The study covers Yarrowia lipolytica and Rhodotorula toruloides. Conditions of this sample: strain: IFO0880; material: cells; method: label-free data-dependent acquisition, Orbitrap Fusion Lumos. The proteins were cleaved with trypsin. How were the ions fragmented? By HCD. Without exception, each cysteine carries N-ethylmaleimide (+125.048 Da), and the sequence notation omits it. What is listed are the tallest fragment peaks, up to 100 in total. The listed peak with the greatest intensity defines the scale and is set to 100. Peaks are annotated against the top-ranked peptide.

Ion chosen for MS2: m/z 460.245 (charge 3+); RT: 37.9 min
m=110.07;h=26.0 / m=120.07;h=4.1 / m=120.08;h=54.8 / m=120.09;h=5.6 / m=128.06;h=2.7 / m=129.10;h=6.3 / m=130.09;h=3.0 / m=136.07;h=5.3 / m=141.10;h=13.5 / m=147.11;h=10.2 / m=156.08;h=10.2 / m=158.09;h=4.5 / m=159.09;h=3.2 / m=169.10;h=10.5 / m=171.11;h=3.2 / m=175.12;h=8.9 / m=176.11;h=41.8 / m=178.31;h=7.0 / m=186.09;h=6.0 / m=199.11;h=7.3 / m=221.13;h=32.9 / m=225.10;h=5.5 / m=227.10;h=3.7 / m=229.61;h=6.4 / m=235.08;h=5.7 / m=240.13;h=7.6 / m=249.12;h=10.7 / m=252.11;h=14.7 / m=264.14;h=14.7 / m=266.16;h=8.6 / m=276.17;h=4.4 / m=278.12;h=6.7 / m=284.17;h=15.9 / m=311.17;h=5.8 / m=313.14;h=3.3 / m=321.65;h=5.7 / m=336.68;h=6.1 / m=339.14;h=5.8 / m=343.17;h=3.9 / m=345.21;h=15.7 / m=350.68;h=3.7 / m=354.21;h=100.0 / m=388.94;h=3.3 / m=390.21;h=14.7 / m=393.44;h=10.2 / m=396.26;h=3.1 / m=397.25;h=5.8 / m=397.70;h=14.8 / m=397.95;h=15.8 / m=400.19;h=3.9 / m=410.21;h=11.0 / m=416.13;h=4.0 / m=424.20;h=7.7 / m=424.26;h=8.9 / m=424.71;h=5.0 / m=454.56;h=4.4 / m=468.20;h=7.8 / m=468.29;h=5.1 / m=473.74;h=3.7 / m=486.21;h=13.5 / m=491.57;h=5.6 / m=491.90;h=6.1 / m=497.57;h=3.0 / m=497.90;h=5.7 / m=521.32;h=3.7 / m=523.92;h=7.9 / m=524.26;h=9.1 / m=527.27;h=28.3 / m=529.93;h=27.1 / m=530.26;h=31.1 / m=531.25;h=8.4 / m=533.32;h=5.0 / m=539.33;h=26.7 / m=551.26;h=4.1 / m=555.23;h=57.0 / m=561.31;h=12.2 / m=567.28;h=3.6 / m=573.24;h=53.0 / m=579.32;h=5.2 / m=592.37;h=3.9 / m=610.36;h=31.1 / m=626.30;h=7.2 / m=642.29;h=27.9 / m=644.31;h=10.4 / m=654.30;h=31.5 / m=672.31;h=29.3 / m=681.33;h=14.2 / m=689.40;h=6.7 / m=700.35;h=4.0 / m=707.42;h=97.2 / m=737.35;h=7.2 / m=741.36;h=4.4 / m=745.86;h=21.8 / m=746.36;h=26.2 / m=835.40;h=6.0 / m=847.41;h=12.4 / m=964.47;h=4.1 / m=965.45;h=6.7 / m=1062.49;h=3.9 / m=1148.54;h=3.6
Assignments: [(147.11, "y(1)+"), (284.17, "y(2)+"), (397.25, "y(3)+"), (468.29, "y(4)+"), (539.33, "y(5)+"), (610.36, "y(6)+"), (707.42, "y(7)+"), (354.21, "y(7)++"), (252.11, "b(2)+"), (339.14, "b(3)+"), (486.21, "b(4)+"), (573.24, "b(5)+"), (672.31, "b(6)+"), (129.10, "y(1)-H2O+"), (130.09, "y(1)-NH3+"), (266.16, "y(2)-H2O+"), (235.08, "b(2)-NH3+"), (468.20, "b(4)-H2O+"), (555.23, "b(5)-H2O+"), (278.12, "b(5)-H2O++"), (654.30, "b(6)-H2O+"), (964.47, "b(10)-H2O+"), (965.45, "b(10)-NH3+"), (644.31, "a(6)+"), (454.56, "prec-NH3+++"), (141.10, "internal PA-CO"), (169.10, "internal PA"), (240.13, "internal PAA"), (311.17, "internal PAAA"), (424.26, "internal PAAAL"), (561.31, "internal PAAALH"), (110.07, "immonium H"), (120.08, "immonium F")]
Peptide call: HNSFSVPAAALHK
How sure: 0.99
Not ruled out: none found
Modified residues: none
Molecular formula: C62H95N19O17
Calculated monoisotopic mass: 1377.7153 Da
Matched intensity: 53%
Bond coverage: 11 of 12
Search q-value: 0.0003
Measured neutral mass: 1377.713 Da
Residues whose order the peaks leave open: H1-N2